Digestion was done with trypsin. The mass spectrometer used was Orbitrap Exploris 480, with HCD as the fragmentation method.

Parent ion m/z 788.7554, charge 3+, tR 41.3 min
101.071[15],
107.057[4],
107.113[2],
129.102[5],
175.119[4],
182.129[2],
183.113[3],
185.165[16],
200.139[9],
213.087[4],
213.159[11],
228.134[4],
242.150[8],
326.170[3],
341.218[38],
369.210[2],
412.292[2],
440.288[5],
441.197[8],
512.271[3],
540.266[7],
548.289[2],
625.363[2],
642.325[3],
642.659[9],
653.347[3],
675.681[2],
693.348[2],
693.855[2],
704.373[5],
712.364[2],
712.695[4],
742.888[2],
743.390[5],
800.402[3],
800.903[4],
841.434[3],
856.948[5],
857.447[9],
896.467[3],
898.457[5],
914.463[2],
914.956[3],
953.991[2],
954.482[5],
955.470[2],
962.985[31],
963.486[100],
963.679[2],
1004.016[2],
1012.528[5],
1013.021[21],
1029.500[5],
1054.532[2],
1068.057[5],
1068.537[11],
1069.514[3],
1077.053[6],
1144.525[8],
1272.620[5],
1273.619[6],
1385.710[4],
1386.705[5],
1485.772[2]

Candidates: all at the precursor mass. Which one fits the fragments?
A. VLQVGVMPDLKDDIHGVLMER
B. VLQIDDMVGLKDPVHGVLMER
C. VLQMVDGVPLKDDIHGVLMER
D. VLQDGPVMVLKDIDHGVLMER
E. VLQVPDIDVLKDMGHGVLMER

Answer: E (VLQVPDIDVLKDMGHGVLMER). Totals of matched b and y ions: 9 for A, 9 for B, 8 for C, 7 for D and 19 for E.

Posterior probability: 0.99
Ion assignments:
* 175.12 = y1+
* 548.29 = y4+
* 704.37 = y6+
* 841.43 = y7+
* 898.46 = y8+
* 1029.50 = y9+
* 1144.53 = y10+
* 1272.62 = y11+
* 1385.71 = y12+
* 693.35 = y12++
* 742.89 = y13++
* 800.40 = y14++
* 856.95 = y15++
* 914.46 = y16++
* 962.99 = y17++
* 1012.53 = y18++
* 213.16 = b2+
* 341.22 = b3+
* 440.29 = b4+
* 953.99 = y17-H2O++
* 954.48 = y17-NH3++
* 1004.02 = y18-NH3++
* 185.17 = a2+
* 412.29 = a4+
* 326.17 = internal PDI
* 441.20 = internal PDID
* 540.27 = internal PDIDV
* 653.35 = internal PDIDVL
* 101.07 = Imm-Q
* 693.86 = y12++ isotope
* 800.90 = y14++ isotope
* 857.45 = y15++ isotope
* 1273.62 = y11+ isotope
* 1386.71 = y12+ isotope